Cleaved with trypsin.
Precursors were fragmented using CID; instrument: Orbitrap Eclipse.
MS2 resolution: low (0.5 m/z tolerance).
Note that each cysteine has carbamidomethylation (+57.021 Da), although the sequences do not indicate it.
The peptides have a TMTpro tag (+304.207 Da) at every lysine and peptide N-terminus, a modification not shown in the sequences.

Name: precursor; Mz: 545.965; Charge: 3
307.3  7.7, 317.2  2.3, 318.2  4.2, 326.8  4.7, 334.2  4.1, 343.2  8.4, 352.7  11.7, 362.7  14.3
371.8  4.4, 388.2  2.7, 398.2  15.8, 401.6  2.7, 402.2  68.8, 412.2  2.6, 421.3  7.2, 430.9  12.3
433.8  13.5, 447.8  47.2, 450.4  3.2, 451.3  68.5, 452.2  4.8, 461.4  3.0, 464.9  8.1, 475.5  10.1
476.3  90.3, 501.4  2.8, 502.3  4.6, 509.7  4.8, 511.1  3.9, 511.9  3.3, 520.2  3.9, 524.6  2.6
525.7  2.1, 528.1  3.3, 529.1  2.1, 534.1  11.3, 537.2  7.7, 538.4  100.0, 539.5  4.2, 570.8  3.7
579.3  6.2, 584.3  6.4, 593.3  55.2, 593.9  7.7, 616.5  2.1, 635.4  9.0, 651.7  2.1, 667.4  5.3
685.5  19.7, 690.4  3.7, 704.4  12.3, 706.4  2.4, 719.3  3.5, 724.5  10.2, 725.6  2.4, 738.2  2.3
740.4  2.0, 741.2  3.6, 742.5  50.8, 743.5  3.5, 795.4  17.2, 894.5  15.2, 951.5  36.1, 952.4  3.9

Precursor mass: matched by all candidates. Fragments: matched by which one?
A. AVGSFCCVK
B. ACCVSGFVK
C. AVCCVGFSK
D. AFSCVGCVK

AVCCVGFSK, candidate C. Matched b and y ions per candidate: 3 for A, 3 for B, 13 for C and 2 for D.

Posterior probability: 99%
Assigned peaks:
451.3,y1+
538.4,y2+
685.5,y3+
343.2,y3++
742.5,y4+
371.8,y4++
421.3,y5++
501.4,y6++
635.4,b3+
795.4,b4+
398.2,b4++
894.5,b5+
447.8,b5++
951.5,b6+
476.3,b6++
593.3,b8++
667.4,y3-H2O+
362.7,y4-H2O++
452.2,y1+ M+1
539.5,y2+ M+1
743.5,y4+ M+1
952.4,b6+ M+1